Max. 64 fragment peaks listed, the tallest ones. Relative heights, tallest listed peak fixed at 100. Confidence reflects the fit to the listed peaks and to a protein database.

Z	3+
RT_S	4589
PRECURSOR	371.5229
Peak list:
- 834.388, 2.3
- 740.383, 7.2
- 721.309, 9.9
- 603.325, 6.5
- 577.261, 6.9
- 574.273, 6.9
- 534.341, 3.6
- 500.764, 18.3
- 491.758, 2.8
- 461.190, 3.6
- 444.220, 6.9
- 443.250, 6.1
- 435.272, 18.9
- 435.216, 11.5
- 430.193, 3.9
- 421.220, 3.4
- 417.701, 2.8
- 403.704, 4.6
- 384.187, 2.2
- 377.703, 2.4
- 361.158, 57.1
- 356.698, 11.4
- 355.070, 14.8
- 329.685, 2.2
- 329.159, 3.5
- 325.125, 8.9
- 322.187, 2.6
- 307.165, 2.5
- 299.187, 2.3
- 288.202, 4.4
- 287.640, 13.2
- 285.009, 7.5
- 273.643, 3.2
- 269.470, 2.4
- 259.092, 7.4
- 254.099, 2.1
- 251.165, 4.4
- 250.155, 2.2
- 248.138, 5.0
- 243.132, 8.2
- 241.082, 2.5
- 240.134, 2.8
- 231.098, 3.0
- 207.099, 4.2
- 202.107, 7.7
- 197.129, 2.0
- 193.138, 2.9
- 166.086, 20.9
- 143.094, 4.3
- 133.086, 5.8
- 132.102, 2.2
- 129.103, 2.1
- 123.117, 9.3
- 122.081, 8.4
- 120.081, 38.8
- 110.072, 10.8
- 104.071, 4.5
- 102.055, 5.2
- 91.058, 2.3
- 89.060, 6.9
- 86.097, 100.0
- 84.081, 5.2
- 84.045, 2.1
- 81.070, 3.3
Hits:
* HDHALM[Oxidation]IIF [confident]
Mods: oxidation on M6
Formula: C51H77N13O13S
Calculated mass: 1111.5485 Da
Precursor error: -1.4 ppm
Cleavages seen: 5 of 8
Protein match: Cytochrome c oxidase subunit 2 (MT-CO2, P00403)
Assigned peaks: imm L/I = 86.097; imm H = 110.072; imm F = 120.081; y1 = 166.086; b4^2 = 231.098; b5^2 = 287.640; HAL internal = 322.187; b6^2 = 361.158; b7^2 = 417.701; b4 = 461.190; b5 = 574.273; b6 = 721.309; b7 = 834.388

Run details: The sample was taken from Homo sapiens. Recorded for this sample: strain: HMy2.C1R transfected with HLA-B*40:02; material: B lymphoblastoid cells; extract: HLA class I-bound peptides (W6/32 immunoaffinity, acid elution). There was no protease digestion in this experiment. Instrument and fragmentation method: Q Exactive, HCD.